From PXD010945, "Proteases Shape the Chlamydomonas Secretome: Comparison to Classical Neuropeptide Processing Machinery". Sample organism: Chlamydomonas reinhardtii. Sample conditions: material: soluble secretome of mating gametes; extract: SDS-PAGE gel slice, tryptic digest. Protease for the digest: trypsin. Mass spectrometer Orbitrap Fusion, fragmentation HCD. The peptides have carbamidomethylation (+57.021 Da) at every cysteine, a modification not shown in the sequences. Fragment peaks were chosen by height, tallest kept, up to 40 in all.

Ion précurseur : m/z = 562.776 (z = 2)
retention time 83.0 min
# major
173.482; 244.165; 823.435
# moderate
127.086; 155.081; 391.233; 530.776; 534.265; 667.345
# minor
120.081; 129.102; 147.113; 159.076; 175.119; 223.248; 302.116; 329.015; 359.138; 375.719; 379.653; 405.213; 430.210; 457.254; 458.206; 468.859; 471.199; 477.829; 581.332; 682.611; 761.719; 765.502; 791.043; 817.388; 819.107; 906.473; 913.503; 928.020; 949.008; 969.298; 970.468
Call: GPM(+15.99)GVFEFPK, firm, 99%
Modifications: oxidation on M3 | Calculated monoisotopic mass: 1123.5372 Da | Explained intensity: 52% | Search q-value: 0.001 | From protein: Phosphoglycerate kinase (CHLRE_11g467770v5, A8JC04) | Neutral mass: 1123.537 Da
Peak assignments:
imm(F)	120.081
a2	127.086
y1-18	129.102
y1	147.113
b2	155.081
y2	244.165
b3	302.116
b4	359.138
y3	391.233
a5	430.210
b5	458.206
precursor-64^2+	530.776
y9^2+	534.265
y5	667.345
b8-64	817.388
y7	823.435
y8-64	906.473
y8	970.468